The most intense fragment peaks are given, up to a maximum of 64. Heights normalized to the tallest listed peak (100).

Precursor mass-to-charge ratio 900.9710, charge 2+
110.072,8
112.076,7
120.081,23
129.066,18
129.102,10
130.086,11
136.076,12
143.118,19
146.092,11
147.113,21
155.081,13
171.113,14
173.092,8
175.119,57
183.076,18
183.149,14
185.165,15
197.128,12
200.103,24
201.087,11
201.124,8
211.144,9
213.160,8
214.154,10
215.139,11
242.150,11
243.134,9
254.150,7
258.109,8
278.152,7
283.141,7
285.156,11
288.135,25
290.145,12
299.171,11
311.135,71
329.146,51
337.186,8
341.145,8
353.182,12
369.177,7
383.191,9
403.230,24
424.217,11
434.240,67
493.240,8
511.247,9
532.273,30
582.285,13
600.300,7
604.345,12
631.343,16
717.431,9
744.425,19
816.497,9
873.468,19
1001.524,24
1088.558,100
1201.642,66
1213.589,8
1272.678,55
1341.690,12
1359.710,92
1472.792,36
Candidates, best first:
#1 EAQLSALSQELVELDR	0.99
PTMs: none
Formula: C76H129N21O29
Calculated mass: 1799.9265 Da
Matched intensity: 67%
Cleavages seen: 14 of 15
Measured neutral mass: 1799.927 Da
Residues the ladder does not order: E1-A2
Assignments:
| m/z | ion |
|---|---|
| 175.119 | y1 |
| 290.145 | y2 |
| 403.230 | y3 |
| 532.273 | y4 |
| 631.343 | y5 |
| 744.425 | y6 |
| 873.468 | y7 |
| 1001.524 | y8 |
| 1088.558 | y9 |
| 1201.642 | y10 |
| 1272.678 | y11 |
| 1359.710 | y12 |
| 1472.792 | y13 |
| 201.087 | b2 |
| 329.146 | b3 |
| 600.300 | b6 |
| 1341.690 | y12-H2O |
| 183.076 | b2-H2O |
| 311.135 | b3-H2O |
| 424.217 | b4-H2O |
| 511.247 | b5-H2O |
| 582.285 | b6-H2O |
| 173.092 | a2 |
| 185.165 | internal-LV-CO |
| 200.103 | internal-AQ |
| 201.124 | internal-LS |
| 213.160 | internal-LV |
| 214.154 | internal-QL-CO |
| 215.139 | internal-EL-CO |
| 242.150 | internal-QL |
| 243.134 | internal-EL |
| 258.109 | internal-QE |

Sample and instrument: Species in the dataset: Spodoptera frugiperda and Trichoplusia ni. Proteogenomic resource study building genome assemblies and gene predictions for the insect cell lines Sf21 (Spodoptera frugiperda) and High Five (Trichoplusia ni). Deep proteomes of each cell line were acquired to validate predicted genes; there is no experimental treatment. Sample conditions: strain: Sf21; material: cells; extract: tryptic peptides, high pH reversed-phase prefractionated; method: MaxQuant Andromeda peak list, HCD FTMS. Proteolytic enzyme: trypsin. These are deconvoluted peaks, so an ion of higher charge, the precursor included, can appear at its 1+ m/z.